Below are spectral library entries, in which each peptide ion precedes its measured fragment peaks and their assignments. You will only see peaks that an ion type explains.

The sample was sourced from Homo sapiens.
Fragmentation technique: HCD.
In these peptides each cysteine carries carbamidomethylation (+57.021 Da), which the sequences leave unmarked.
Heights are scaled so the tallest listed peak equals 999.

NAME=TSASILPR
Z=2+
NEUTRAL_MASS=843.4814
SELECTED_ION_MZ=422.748
158.09: 47 = y1-NH3
161.09: 438 = a2
171.08: 466 = b2-H2O
173.13: 153 = int SI-CO
175.12: 504 = y1
189.09: 275 = b2
199.18: 40 = int IL-CO
201.12: 109 = int SI
227.18: 678 = int IL
242.11: 224 = b3-H2O
255.15: 310 = y2-NH3
272.17: 379 = y2
324.23: 42 = int ILP
385.26: 429 = y3
498.34: 319 = y4
567.37: 35 = y5-H2O
585.37: 869 = y5
638.40: 66 = y6-H2O
656.41: 999 = y6
743.44: 225 = y7
END
Probability correct: 0.99

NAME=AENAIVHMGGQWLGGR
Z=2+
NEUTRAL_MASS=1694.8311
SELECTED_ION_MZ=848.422
110.07: 68 = Imm-H
186.09: 45 = int NA
201.09: 73 = b2
289.16: 90 = y3
299.17: 49 = int NAI
315.13: 276 = b3
386.17: 584 = b4
402.25: 64 = y4
471.26: 66 = a5
499.25: 197 = b5
549.77: 203 = y10²⁺
598.32: 66 = b6
735.38: 59 = b7
773.40: 61 = y7
830.42: 496 = y8
866.41: 73 = b8
961.47: 533 = y9
1098.54: 999 = y10
1197.59: 549 = y11
1310.69: 106 = y12
END
Probability correct: 0.99

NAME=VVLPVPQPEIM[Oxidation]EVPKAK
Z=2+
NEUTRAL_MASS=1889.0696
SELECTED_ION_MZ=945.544
169.13: 347 = int PV-CO
171.15: 279 = a2
183.15: 83 = int LP-CO
197.13: 211 = int PV
198.12: 90 = int PQ-CO
199.14: 808 = b2
211.14: 222 = int LP
218.15: 51 = y2
226.12: 670 = int PQ
297.19: 34 = int PKA
310.21: 179 = int VLP
312.23: 219 = b3
381.29: 49 = a4
409.28: 240 = b4
422.24: 83 = int PVPQ
443.30: 364 = y4
452.21: 34 = int PQPE
480.35: 62 = a5
508.35: 95 = b5
542.37: 53 = y5
565.30: 43 = int PQPEI
579.32: 237 = y10²⁺
634.83: 38 = y11-NH3²⁺
659.87: 128 = y12-CH4SO²⁺
683.36: 41 = y12-NH3²⁺
691.87: 999 = y12²⁺
715.33: 106 = int PEIM[Oxidation]EV
741.41: 54 = y13²⁺
757.93: 37 = y14-CH4SO²⁺
789.93: 210 = y14²⁺
814.48: 56 = y15-CH4SO²⁺
818.45: 57 = y7
846.47: 176 = y15²⁺
931.53: 49 = y8
1093.63: 201 = y10-CH4SO
1157.62: 777 = y10
1285.69: 33 = y11
1318.74: 371 = y12-CH4SO
1382.74: 943 = y12
1481.80: 54 = y13
1514.86: 146 = y14-CH4SO
1578.86: 355 = y14
END
Probability correct: 0.99